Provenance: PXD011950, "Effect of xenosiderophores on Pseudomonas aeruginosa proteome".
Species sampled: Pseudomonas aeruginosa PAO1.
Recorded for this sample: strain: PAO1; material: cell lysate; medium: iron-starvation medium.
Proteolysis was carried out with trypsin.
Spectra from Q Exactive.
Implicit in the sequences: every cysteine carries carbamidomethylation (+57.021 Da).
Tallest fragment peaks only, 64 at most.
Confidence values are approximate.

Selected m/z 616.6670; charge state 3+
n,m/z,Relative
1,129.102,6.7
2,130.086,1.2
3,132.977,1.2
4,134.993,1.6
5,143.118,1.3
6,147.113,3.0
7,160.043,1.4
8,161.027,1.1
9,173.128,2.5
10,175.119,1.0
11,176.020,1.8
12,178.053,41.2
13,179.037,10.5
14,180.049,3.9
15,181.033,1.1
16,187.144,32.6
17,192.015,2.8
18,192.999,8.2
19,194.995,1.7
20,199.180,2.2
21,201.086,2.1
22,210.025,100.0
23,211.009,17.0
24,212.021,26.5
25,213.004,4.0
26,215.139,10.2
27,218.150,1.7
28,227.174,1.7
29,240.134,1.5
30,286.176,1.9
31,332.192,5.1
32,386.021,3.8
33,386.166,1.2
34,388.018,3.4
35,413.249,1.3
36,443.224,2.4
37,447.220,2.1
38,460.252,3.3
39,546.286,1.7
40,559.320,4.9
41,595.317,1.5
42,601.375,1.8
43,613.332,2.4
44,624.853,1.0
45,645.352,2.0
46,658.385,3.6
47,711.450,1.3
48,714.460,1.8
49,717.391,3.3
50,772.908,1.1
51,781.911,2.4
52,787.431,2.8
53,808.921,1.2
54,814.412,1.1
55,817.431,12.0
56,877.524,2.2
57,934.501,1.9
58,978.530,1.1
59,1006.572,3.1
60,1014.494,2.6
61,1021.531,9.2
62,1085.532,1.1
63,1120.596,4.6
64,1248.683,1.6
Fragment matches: 147.113 is y1; 332.192 is y3; 460.252 is y4; 559.320 is y5; 658.385 is y6; 787.431 is y7; 934.501 is y8; 1021.531 is y9; 1120.596 is y10; 1248.683 is y11; 624.853 is y11++; 717.391 is y13++; 781.911 is y14++; 817.431 is y15++; 215.139 is b2; 286.176 is b3; 129.102 is y1-H2O; 130.086 is y1-NH3; 443.224 is y4-NH3; 772.908 is y14-H2O++; 808.921 is y15-NH3++; 187.144 is a2; 386.166 is internal AEGQ; 413.249 is internal GQKV
Candidate: TLAEGQKVSFEVVQGQK 99%
PTMs: none
Formula: C81H134N22O27
Precursor mass error: +0.2 ppm
Source protein: Probable cold-shock protein (PA0456, Q9I662)
Protein's organism: Pseudomonas aeruginosa
Observed mass: 1846.979 Da